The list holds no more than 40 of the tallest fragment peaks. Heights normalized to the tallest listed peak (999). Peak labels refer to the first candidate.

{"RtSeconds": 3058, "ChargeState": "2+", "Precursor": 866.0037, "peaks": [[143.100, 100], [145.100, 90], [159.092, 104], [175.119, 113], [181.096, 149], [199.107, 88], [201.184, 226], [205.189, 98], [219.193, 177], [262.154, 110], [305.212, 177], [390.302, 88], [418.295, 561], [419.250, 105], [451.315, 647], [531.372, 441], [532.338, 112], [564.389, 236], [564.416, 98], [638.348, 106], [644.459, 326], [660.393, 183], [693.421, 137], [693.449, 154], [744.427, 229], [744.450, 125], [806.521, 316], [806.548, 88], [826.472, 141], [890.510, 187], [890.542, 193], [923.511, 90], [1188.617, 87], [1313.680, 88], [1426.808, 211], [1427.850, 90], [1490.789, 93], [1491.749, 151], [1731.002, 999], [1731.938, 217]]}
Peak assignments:
175.119  y1
305.212  intact tag
390.302  a1
418.295  b1
532.338  b2
660.393  b3
744.427  y6
1426.808  b10-NH3
1731.002  p
Likeliest peptide: [+304.2054]-LNQLVDSLQQLR, probability 0.90
PTMs: an iTRAQ 8-plex tag on the N-terminus
Precursor error: -3.7 ppm
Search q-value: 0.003
Measured neutral mass: 1729.993 Da

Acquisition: The sample originates from Felis catus. Recorded for this sample: time: 7 days post-infection. Protease for the digest: trypsin. Instrument for these spectra: TripleTOF 5600.